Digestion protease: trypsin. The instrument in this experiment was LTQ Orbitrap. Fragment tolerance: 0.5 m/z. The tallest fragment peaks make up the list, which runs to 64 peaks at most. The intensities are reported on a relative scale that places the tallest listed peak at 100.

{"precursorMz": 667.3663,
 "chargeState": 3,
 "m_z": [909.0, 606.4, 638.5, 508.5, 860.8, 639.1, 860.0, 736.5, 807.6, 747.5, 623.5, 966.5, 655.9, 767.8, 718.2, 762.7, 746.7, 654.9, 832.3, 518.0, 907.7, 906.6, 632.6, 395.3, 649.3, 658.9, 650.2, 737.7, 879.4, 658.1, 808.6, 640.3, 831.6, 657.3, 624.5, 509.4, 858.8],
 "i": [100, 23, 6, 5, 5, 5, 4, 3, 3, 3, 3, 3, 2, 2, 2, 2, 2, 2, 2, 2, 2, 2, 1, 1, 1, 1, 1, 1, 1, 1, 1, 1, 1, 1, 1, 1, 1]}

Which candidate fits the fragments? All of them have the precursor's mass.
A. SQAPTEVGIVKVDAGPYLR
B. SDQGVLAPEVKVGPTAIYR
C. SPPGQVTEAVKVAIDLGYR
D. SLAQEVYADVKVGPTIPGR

Candidate C. The b and y ions that match come to 2 for A, 2 for B, 16 for C and 2 for D.

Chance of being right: 0.99
Annotation:
- 508.5: y4
- 509.4: y4 iso1
- 606.4: y5-NH3 or y17^3+
- 623.5: y5
- 624.5: y5 iso1
- 638.5: y18^3+
- 718.2: y13^2+
- 736.5: y6
- 767.8: y14^2+
- 807.6: y7
- 808.6: y7 iso1
- 860.0: y16^2+
- 909.0: y17^2+
- 966.5: b10